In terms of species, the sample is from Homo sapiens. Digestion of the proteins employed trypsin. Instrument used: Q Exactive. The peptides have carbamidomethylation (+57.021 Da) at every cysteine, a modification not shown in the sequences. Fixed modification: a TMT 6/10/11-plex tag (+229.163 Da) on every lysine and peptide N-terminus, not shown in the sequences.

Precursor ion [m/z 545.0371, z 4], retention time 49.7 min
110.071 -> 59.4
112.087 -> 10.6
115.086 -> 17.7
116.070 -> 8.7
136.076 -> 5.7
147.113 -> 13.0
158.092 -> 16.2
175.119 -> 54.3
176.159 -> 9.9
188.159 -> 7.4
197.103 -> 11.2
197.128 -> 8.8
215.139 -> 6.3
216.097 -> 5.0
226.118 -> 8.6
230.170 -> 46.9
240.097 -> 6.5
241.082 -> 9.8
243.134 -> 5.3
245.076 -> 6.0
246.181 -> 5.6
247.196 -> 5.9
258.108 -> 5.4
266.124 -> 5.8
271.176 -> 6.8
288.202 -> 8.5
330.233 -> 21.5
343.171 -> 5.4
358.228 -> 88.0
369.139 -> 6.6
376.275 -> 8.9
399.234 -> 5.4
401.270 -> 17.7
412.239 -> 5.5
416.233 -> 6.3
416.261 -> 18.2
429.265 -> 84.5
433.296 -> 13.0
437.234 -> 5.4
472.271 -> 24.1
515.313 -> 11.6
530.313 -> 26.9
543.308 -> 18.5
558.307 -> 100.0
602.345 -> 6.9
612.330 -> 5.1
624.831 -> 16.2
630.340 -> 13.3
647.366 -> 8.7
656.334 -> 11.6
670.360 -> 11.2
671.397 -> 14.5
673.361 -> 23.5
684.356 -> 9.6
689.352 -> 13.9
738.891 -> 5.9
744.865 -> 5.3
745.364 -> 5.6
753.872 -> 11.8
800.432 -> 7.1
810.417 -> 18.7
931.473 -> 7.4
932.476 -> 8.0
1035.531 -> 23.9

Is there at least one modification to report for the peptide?
No, nothing to report.

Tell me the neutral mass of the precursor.
2176.119 Da, which is the difference m/z − 1.00728 multiplied by 4.

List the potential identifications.
QAELEEGRPQHQEQLR [high, 99%]

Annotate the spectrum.
175.119	y1
288.202	y2
416.261	y3
673.361	y5
810.417	y6
1035.531	y8
624.831	y10^2+
689.352	y11^2+
753.872	y12^2+
358.228	b1
429.265	b2
558.307	b3
671.397	b4
800.432	b5
684.356	b10^2+
158.092	y1-17
271.176	y2-17
399.234	y3-17
656.334	y5-17
744.865	y12-18^2+
745.364	y12-17^2+
412.239	b2-17
330.233	a1
401.270	a2
530.313	a3
215.139	internal EL-28
226.118	internal PQ
240.097	internal QE-18
243.134	internal EL
258.108	internal QE
266.124	internal QH
343.171	internal EGR
110.071	immonium H
112.087	immonium R-17
230.170	intact tag

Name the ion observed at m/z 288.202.
mz=288.202; ion=y2; description=the last 2 residues (LR), charge 1+

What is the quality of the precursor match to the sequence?
Expected m/z 545.0370; deviation +0.2 ppm.

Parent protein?
Golgi integral membrane protein 4 (GOLIM4, O00461), residues 463 to 478.